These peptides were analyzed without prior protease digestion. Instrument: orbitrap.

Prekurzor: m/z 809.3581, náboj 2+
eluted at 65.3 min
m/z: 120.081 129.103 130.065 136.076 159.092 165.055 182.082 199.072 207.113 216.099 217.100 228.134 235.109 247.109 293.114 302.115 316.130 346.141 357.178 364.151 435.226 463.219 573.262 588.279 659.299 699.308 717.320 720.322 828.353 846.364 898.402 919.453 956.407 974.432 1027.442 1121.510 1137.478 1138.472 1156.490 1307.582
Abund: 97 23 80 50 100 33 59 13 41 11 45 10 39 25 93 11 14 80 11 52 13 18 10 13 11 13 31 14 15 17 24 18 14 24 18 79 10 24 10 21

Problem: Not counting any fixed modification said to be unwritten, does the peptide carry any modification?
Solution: Nope.

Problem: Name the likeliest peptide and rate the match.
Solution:
- FSEVQEKASDWEY (almost certain)

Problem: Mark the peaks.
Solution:
182.082	y1
898.402	y7
1027.442	y8
235.109	b2
364.151	b3
463.219	b4
720.322	b6
919.453	b8
1121.510	b10
1307.582	b11
293.114	y2-H2O
1137.478	y9-H2O
1138.472	y9-NH3
217.100	b2-H2O
346.141	b3-H2O
573.262	b5-H2O
207.113	a2
435.226	a4
228.134	VQ internal
302.115	DW internal
316.130	WE internal
357.178	EVQ internal
120.081	imm(F)
136.076	imm(Y)
159.092	imm(W)

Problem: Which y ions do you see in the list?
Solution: y1, y7 and y8.

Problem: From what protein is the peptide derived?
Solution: Kinesin-like protein KIFC3 (KIFC3, Q9BVG8), residues 556 to 568.

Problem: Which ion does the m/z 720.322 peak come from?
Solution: The annotation at m/z 720.322 is b6, which stands for the first 6 residues (FSEVQE), charge 1+.

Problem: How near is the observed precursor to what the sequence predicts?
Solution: Theoretical m/z 809.3570; mass error +1.3 ppm.